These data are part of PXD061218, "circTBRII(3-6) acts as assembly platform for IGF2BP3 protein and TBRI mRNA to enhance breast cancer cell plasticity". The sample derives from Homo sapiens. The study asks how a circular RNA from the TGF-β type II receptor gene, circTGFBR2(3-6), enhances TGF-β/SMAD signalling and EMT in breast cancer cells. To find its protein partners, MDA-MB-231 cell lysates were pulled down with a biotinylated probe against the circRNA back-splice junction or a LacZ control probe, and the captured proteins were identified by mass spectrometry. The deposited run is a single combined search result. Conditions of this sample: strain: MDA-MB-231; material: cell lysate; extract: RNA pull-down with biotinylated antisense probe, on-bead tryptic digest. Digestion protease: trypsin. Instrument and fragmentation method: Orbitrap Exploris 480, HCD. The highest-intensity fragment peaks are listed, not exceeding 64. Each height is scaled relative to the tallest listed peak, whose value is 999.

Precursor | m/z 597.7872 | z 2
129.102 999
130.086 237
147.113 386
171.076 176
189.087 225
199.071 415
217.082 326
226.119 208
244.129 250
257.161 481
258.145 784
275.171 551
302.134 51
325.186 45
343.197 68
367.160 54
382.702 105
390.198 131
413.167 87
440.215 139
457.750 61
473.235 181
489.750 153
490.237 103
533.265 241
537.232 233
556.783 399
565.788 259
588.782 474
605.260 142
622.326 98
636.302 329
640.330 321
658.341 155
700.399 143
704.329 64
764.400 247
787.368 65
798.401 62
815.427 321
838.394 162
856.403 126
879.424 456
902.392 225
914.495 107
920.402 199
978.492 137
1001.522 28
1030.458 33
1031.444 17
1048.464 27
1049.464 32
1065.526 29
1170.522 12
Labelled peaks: [(129.102, "y(1)-18"), (258.145, "y(2)-17"), (275.171, "y(2)"), (257.161, "y(2)-18"), (588.782, "p-18^2"), (879.424, "y(7)"), (199.071, "b(2)-18"), (147.113, "y(1)"), (636.302, "y(5)"), (217.082, "b(2)"), (815.427, "y(7)-64"), (640.330, "b(6)-18"), (565.788, "p-64^2"), (244.129, "int(DK)"), (764.400, "y(6)"), (533.265, "y(9)^2"), (130.086, "y(1)-17"), (537.232, "y(4)"), (189.087, "a(2)"), (902.392, "b(8)-18"), (920.402, "b(8)"), (473.235, "y(4)-64"), (658.341, "b(6)"), (489.750, "y(8)^2"), (700.399, "y(6)-64"), (440.215, "y(7)^2"), (978.492, "y(8)"), (390.198, "y(3)"), (856.403, "b(8)-64"), (914.495, "y(8)-64"), (382.702, "y(6)^2"), (413.167, "b(4)-18"), (343.197, "int(VDK)"), (787.368, "b(7)-18"), (457.750, "y(8)-64^2"), (302.134, "int(SVD)"), (1030.458, "b(9)-18"), (1049.464, "b(9) M+1"), (1065.526, "y(9)"), (1001.522, "y(9)-64"), (1048.464, "b(9)"), (1031.444, "b(9)-17")]
Possible peptides:
1) ESVDKVM(ox)DQK (99%)
Mods: oxidation on M7
Elemental formula: C48H83N13O20S
Theoretical neutral mass: 1193.5598 Da
Mass error: +0.0 ppm
Bonds covered: 9 of 9
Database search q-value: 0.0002
Protein: Heterogeneous nuclear ribonucleoprotein D0 (HNRNPD, Q14103)
Location: 149-158
Observed mass: 1193.560 Da
Peptide ends: one end was not made by the enzyme